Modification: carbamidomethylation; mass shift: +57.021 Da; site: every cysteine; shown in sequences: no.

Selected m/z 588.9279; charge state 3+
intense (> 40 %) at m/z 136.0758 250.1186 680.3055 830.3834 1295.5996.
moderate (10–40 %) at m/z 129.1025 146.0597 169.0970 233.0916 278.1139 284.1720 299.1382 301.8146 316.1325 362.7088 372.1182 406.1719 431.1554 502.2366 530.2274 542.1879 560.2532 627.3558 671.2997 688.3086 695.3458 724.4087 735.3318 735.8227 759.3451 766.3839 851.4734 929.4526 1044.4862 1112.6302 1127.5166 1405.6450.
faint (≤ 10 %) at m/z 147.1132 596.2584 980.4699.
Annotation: 147.1132 = y1 +K; 284.1720 = y2 +H; 560.2532 = y4 +EM[+15.9949]; 688.3086 = y5 +Q; 759.3451 = y6 +A; 830.3834 = y7 +A; 929.4526 = y8 +V; 1044.4862 = y9 +D; 596.2584 = y10 2+ +M[+15.9949]; 680.3055 = y12 2+ +PA; 278.1139 = b2 +NY; 406.1719 = b3 +Q; 129.1025 = y1-H2O; 695.3458 = y6-CH4SO; 766.3839 = y7-CH4SO; 1127.5166 = y10-CH4SO; 1295.5996 = y12-CH4SO; 671.2997 = y12-H2O 2+; 735.3318 = y13-H2O 2+; 735.8227 = y13-NH3 2+; 250.1186 = a2; 169.0970 = int(PA); 316.1325 = int(PAM[+15.9949]); 530.2274 = int(PAM[+15.9949]DV); 136.0758 = imm Y
Suggested sequence: NYQPAM[+15.9949]DVAAQEM[+15.9949]HK (confidence 0.99)
Chemical formula: C73H113N21O26S2 | Calculated mass: 1763.7607 Da | Error: +0.7 ppm | Intensity explained: 73% | Bond coverage: 11 of 14 | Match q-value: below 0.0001 | From protein: Nucleotide exchange factor Fes1 domain-containing protein (SMACR_04417, A0A8S8ZNA8) | Location: 194-208 | Protein's organism: Sordaria macrospora | Order not shown by the fragments: N1-Y2, P4-A5, E12-M13

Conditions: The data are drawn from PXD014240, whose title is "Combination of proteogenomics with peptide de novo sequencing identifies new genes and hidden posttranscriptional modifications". The material is from Sordaria macrospora. Recorded for this sample: strain: R19027 (wild type); genotype: wild type; genome: PRJNA391581; material: mycelium; time: 7 days; medium: BMM liquid medium; method: trypsin digestion, pH 8. The proteins were cleaved with trypsin.